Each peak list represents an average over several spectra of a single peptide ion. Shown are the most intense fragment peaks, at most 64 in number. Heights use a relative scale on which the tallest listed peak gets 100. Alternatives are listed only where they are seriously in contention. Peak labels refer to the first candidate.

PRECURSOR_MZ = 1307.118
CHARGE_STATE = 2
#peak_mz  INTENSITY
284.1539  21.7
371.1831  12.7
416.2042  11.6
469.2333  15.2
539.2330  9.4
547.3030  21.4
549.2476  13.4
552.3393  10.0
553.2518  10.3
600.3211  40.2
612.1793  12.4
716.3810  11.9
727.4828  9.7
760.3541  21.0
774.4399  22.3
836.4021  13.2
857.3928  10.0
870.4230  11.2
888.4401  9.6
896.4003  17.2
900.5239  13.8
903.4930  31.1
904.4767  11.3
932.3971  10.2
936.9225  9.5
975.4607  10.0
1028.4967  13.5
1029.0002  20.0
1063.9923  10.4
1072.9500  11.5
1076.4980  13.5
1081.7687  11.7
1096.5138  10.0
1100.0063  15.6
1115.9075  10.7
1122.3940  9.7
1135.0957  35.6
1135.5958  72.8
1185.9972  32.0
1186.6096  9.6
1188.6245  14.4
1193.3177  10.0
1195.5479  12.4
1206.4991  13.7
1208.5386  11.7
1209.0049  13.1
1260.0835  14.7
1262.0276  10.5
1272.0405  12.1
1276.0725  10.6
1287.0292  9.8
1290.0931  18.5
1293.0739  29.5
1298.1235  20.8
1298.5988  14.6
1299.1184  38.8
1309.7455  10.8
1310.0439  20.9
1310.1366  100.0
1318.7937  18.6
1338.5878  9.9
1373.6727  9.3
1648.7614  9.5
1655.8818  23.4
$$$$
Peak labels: int. PSV (284.15); int. SPSV (371.18); b4 (416.20); b5-H2O (469.23); y5 (547.30); b6 (600.32); b7 (760.35); y8 (774.44); y9 (903.49); b9 (932.40); y20++ (1063.99); y12 (1186.61); prec-H2O++ (1298.12); prec-NH3++ (1298.60); prec-NH3++ iso1 (1299.12)
Hits:
#1 STNLAIC(+57.02)GDFC(+57.02)TSPSVEGAVLSATR (confidence 0.90)
Intensity explained: 27%; Backbone bonds with an ion: 9 of 24; Residues whose order the peaks leave open: S1-L4, G8-D9, F10-S13, P14-V16, G18-V20, L21-R25

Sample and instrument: The analysed material came from Zea mays. The spectra were recorded with CID fragmentation.